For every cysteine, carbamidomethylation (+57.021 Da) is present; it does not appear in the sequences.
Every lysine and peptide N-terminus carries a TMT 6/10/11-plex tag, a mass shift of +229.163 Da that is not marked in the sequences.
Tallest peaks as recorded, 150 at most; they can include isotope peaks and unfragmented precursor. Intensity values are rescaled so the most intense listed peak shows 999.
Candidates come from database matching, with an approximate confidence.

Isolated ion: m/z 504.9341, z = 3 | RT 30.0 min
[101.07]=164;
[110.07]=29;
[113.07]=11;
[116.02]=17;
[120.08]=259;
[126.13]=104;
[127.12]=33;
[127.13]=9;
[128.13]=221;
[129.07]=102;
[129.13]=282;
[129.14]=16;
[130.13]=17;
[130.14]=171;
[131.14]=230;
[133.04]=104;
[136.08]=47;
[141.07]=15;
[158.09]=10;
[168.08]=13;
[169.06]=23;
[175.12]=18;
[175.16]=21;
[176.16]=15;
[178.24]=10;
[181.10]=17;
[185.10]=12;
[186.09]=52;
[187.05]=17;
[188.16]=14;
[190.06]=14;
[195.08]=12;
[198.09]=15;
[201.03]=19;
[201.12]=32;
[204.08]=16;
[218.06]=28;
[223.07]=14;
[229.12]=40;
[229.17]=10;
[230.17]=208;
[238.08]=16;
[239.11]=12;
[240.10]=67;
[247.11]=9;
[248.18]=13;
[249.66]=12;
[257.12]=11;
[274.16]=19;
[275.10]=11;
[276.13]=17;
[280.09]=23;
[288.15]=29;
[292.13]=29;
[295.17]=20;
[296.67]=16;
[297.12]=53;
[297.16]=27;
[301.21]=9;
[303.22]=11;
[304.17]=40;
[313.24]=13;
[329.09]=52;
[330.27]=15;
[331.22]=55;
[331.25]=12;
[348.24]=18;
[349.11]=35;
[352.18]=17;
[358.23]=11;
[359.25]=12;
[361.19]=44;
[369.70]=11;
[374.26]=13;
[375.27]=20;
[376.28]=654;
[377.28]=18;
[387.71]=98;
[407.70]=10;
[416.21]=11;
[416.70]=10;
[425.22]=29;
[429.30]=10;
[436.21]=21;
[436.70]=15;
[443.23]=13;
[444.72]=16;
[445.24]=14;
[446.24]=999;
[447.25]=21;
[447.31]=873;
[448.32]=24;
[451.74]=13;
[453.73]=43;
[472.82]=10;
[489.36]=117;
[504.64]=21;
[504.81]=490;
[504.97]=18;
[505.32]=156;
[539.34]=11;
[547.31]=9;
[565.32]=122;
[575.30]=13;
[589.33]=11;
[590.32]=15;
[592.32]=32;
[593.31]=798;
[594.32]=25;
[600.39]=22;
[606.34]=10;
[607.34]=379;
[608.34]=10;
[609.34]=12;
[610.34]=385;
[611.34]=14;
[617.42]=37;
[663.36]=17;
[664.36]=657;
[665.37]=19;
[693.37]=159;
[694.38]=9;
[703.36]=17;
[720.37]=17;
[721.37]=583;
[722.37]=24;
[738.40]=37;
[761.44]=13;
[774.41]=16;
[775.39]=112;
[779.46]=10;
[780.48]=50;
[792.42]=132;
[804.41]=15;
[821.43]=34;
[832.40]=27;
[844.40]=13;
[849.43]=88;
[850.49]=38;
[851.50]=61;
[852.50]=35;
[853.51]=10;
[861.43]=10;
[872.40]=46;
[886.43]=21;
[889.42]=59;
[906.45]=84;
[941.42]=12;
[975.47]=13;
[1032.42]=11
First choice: TDFQQGCAK [99%]
Modified residues: only the fixed ones
Chemical formula: C59[13C]8H107N15[15N]2O20S
Monoisotopic mass: 1511.7808 Da
Precursor error: -0.2 ppm
Bond coverage: 8 of 8
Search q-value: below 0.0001
Protein's organism: Felis catus
Neutral mass: 1511.780 Da
Ion assignments:
Imm-Q	101.07
Imm-F	120.08
tag reporter	126.13
tag reporter	127.12
tag reporter	127.13
tag reporter	128.13
tag reporter	129.13
tag reporter	129.14
tag reporter	130.13
tag reporter	130.14
tag reporter	131.14
Imm-C(cam)	133.04
internal-QG-CO	158.09
internal-QG	186.09
internal-GC-CO	190.06
internal-GC	218.06
cleaved tag	230.17
internal-QQ	257.12
internal-FQ	276.13
a1+	303.22
y3++	304.17
b1+	331.22
y1-NH3+	359.25
y1+	376.28
y1+ iso1	377.28
y2-H2O+	429.30
b2+	446.24
b2+ iso1	447.25
y2+	447.31
y2+ iso1	448.32
a3+	565.32
b3-H2O+	575.30
y3-H2O+	589.33
y3-NH3+	590.32
b3+	593.31
b3+ iso1	594.32
y3+	607.34
y3+ iso1	608.34
y4+	664.36
y4+ iso1	665.37
a4+	693.37
a4+ iso1	694.38
b4-H2O+	703.36
b4+	721.37
b4+ iso1	722.37
y5-NH3+	775.39
y5+	792.42
a5+	821.43
b5-NH3+	832.40
b5+	849.43
b6-NH3+	889.42
b6+	906.45

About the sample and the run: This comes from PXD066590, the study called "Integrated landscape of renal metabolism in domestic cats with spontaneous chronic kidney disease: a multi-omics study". Organism of origin: Felis catus. Protease used: trypsin. Spectra from Orbitrap Fusion Lumos.